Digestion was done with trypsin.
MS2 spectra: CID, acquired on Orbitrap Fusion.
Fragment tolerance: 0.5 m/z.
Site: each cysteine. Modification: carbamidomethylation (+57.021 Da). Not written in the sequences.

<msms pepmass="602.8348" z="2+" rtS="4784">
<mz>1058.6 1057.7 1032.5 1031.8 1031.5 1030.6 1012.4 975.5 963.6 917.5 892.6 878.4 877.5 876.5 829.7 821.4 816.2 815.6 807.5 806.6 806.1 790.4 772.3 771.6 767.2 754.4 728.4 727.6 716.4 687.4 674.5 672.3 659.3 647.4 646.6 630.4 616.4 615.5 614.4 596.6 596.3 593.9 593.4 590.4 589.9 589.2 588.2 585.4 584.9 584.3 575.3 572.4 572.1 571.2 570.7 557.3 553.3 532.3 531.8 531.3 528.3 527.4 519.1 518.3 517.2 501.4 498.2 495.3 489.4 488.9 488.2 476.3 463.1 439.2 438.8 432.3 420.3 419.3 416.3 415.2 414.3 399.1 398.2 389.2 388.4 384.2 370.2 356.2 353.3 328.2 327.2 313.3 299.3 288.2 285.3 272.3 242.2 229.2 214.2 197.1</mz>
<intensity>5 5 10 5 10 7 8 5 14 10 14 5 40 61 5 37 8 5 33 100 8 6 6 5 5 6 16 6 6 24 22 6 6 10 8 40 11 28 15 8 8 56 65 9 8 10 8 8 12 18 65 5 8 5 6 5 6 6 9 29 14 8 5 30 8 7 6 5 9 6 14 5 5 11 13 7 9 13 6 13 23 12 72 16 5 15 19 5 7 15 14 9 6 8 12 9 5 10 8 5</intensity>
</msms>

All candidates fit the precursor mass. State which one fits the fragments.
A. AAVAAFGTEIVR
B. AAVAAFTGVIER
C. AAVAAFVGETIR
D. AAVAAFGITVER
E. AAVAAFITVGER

(C)
Matching b and y ions: 11 for A, 10 for B, 18 for C, 11 for D and 10 for E.

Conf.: near certain, 99%
Identified fragments:
y2: 288.2
y3: 389.2
y4: 518.3
y5: 575.3
y6: 674.5
y7: 821.4
y8: 892.6
y9: 963.6
y10++: 531.8
b3: 242.2
b4: 313.3
b5: 384.2
b6: 531.3
b7: 630.4
b8: 687.4
b10: 917.5
b11: 1030.6
y4-NH3: 501.4
y5-H2O: 557.3
a3: 214.2
a4: 285.3
a5: 356.2
parent-H2O++: 593.4